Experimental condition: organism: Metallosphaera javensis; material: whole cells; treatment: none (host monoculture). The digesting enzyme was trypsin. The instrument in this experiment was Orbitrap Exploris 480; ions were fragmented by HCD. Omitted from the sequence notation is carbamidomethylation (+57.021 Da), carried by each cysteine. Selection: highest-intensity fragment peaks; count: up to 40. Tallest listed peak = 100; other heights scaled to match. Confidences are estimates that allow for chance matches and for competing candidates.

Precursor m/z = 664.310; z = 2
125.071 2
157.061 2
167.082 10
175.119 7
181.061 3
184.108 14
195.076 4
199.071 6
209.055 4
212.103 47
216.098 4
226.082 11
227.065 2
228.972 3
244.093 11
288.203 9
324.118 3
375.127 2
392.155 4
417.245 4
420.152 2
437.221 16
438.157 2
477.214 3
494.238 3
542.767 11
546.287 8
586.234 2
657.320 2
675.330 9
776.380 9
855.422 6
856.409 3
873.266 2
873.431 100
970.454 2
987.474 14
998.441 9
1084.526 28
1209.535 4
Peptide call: ENPNPTEEEIR
Estimated confidence: high
Mods: none; Calculated mass: 1326.6052 Da; Explained intensity: 85%; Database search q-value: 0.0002
Fragment matches:
mz,ion
175.119,y(1)
184.108,internal NP-28
212.103,internal NP
216.098,a(2)
226.082,b(2)-18
227.065,b(2)-17
244.093,b(2)
288.203,y(2)
324.118,b(3)-17
417.245,y(3)
437.221,y(7)^2
438.157,b(4)-17
494.238,y(8)^2
542.767,y(9)^2
546.287,y(4)
586.234,internal PTEEE
657.320,y(5)-18
675.330,y(5)
776.380,y(6)
855.422,y(7)-18
856.409,y(7)-17
873.431,y(7)
970.454,y(8)-17
987.474,y(8)
1084.526,y(9)